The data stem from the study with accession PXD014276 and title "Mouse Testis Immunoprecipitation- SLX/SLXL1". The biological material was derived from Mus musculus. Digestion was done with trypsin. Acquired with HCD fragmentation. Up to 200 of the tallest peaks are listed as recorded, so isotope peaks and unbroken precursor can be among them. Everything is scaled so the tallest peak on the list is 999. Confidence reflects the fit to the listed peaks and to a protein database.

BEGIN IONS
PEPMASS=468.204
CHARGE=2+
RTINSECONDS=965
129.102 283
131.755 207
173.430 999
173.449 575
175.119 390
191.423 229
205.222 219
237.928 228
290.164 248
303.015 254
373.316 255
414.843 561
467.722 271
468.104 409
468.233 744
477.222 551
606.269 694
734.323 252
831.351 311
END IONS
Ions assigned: 175.119 [y1+] | 477.222 [y4+] | 606.269 [y5+] | 734.323 [y6+]
Candidates:
- NSQEAC(cam)AR	99%
PTMs: carbamidomethylation on C6
Formula: C34H58N14O15S
Protein match: Pericentrin (Pcnt, P48725)
Protein positions: 2415-2422
Precursor neutral mass: 934.393 Da
Residues whose order the peaks leave open: N1-S2, A5-A7